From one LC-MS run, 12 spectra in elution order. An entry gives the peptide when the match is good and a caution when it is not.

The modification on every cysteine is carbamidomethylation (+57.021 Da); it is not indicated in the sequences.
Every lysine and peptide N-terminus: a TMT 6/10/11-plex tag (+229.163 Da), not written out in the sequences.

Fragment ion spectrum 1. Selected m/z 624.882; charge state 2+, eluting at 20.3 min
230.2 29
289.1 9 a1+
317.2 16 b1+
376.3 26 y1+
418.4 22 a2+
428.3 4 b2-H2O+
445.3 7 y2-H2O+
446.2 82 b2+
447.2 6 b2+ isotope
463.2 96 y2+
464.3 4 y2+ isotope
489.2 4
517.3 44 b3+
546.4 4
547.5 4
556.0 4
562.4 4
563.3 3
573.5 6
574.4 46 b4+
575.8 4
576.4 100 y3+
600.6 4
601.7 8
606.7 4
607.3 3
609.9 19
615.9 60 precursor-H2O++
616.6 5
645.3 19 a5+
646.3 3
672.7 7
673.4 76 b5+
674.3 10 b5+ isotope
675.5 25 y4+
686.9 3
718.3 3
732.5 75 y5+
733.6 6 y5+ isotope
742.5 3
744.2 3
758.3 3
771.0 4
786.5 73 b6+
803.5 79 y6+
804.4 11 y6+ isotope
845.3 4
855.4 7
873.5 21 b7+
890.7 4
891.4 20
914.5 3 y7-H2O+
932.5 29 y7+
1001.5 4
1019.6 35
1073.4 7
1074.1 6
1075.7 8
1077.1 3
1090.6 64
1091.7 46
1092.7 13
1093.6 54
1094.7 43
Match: SEAGVISK
How sure: 0.99

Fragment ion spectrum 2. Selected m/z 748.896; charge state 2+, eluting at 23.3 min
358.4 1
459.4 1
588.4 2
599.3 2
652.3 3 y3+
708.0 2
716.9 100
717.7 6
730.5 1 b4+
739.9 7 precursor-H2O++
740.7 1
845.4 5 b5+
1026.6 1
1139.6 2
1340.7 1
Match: QLQMDEM(+15.99)K
How sure: 0.90

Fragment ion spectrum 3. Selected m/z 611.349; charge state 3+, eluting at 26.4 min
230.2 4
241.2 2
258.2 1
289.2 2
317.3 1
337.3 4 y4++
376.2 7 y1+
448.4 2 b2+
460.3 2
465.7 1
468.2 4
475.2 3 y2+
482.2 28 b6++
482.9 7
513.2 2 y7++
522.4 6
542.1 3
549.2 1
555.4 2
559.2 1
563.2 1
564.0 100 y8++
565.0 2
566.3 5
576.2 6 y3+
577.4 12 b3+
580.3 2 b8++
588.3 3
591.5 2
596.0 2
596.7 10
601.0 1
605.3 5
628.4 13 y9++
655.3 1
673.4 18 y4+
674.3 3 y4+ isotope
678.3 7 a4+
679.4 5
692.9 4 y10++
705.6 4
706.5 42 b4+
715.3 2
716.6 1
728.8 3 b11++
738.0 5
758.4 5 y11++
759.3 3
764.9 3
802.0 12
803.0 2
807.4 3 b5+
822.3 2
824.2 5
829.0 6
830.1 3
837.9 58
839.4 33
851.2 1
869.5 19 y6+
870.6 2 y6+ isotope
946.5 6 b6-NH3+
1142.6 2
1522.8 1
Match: SMEETRPVPTVK
How sure: 0.99

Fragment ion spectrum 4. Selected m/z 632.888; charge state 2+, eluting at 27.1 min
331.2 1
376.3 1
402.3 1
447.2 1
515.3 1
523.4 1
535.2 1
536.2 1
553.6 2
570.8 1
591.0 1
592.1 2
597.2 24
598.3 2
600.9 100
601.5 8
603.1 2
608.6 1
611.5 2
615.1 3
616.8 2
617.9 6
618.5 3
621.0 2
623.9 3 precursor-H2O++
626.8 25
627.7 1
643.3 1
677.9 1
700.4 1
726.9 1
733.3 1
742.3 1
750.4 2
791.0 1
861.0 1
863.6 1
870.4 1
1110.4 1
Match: TALQVM(+15.99)K
How sure: 0.90

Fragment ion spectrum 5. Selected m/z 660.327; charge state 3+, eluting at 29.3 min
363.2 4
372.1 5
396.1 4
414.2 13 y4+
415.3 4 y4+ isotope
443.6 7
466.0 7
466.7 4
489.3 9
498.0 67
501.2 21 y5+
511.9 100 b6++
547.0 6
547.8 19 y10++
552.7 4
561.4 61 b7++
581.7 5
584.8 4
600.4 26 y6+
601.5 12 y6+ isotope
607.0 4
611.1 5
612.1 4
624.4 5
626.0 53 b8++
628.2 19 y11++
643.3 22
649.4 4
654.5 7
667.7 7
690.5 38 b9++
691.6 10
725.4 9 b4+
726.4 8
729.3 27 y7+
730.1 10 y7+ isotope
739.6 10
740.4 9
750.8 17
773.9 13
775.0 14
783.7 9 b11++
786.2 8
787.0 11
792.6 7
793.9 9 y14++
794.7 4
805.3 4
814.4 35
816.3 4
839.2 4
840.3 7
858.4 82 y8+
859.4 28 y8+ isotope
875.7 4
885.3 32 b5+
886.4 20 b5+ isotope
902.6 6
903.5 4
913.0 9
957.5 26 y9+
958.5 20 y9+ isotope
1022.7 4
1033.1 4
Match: YFANCHVEEVSPAAR
How sure: 0.99

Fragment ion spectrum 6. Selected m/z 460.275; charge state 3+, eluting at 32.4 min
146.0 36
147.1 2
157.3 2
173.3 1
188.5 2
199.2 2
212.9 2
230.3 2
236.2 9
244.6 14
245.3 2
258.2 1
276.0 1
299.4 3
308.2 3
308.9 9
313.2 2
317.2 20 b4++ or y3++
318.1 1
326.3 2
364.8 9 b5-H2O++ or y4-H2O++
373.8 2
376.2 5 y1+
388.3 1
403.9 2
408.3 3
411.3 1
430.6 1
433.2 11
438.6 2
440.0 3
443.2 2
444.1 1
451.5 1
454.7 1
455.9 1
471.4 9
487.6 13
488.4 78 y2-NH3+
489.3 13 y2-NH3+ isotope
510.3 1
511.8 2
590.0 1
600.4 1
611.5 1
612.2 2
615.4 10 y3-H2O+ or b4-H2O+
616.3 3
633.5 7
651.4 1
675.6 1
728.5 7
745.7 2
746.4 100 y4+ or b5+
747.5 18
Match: FAGQIQEK
How sure: 0.30
Next best: IQEQFQK - 0.05

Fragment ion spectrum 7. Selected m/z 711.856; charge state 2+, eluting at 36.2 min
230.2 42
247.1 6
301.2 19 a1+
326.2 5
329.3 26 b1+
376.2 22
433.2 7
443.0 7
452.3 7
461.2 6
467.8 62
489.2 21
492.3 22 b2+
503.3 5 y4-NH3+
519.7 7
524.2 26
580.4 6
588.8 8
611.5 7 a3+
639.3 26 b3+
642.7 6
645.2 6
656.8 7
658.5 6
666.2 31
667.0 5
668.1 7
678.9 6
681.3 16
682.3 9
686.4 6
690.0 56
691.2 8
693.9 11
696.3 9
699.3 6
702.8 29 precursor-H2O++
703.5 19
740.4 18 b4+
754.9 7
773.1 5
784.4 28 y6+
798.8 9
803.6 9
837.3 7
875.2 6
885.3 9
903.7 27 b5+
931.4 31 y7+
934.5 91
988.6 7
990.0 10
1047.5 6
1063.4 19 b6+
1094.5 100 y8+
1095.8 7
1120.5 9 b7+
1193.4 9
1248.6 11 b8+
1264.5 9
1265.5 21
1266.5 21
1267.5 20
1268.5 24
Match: VYFTYCGQR
How sure: 0.99

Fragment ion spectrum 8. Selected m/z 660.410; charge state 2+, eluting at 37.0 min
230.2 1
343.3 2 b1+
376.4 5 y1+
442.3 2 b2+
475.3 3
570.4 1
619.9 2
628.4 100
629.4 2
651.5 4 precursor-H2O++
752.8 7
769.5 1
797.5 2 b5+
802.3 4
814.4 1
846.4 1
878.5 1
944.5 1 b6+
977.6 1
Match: LVQNIM(+15.99)K
How sure: 0.90

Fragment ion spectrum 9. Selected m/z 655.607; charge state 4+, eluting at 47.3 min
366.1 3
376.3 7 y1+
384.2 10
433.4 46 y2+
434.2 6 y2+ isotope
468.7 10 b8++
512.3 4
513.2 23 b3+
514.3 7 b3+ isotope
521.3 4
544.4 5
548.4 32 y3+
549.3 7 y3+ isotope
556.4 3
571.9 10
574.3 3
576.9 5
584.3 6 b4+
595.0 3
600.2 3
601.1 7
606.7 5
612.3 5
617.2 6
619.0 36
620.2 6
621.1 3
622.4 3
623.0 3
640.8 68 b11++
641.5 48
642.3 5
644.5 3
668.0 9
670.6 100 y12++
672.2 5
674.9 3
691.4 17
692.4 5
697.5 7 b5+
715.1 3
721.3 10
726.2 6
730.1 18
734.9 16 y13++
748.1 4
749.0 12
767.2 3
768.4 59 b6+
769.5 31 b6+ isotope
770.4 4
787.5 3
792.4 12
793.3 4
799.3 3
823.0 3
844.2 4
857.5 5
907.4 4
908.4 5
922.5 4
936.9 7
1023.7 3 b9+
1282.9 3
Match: VPSALAPASQEPPPAASAEADGK
How sure: 0.99

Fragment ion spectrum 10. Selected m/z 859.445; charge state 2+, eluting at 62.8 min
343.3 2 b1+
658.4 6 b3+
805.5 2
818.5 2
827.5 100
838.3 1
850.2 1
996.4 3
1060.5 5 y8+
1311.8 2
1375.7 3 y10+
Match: IWEPTYTIM(+15.99)YR
How sure: 0.60

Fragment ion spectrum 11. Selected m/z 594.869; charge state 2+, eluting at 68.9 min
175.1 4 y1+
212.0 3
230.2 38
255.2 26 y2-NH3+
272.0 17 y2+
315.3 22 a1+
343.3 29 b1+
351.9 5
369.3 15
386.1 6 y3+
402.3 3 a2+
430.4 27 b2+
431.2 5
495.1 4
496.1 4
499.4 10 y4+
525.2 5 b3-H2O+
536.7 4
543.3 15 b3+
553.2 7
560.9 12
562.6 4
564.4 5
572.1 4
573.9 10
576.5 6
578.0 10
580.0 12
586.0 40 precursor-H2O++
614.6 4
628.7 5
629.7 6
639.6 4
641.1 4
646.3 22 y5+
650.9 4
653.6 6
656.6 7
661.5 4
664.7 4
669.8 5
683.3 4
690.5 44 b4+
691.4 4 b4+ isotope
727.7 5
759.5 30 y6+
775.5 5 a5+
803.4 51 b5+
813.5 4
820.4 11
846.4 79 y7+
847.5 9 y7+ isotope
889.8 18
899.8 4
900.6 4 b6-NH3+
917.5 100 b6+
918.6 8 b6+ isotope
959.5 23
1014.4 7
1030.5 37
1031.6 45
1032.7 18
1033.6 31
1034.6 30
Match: LSLFLNPR
How sure: 0.99

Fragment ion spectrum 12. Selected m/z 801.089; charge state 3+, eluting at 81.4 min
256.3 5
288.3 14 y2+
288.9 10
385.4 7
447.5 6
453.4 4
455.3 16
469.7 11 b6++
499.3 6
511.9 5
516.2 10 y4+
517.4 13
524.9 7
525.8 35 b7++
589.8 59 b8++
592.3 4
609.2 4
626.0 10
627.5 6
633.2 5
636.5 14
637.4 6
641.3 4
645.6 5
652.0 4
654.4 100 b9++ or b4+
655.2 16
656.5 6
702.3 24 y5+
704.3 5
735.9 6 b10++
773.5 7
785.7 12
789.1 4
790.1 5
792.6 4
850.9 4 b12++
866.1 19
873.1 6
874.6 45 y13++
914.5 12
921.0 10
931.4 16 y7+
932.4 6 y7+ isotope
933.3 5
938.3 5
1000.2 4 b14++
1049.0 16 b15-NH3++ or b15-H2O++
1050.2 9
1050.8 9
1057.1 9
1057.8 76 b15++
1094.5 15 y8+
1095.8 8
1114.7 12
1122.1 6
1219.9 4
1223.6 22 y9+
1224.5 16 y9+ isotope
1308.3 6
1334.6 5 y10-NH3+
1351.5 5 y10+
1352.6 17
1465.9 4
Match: SLSHPWLQEYQTWLDLR
How sure: 0.99

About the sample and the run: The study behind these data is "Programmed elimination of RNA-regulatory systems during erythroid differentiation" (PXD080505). Species listed for the study: Homo sapiens and Mus musculus. Sample details: material: sorted blood reticulocytes; method: TMT multiplexed, SPS-MS3 with FAIMS; fraction: BPRP fraction 03. Enzyme used for proteolysis: trypsin. These are CID spectra. MS2 resolution: low (0.5 m/z tolerance).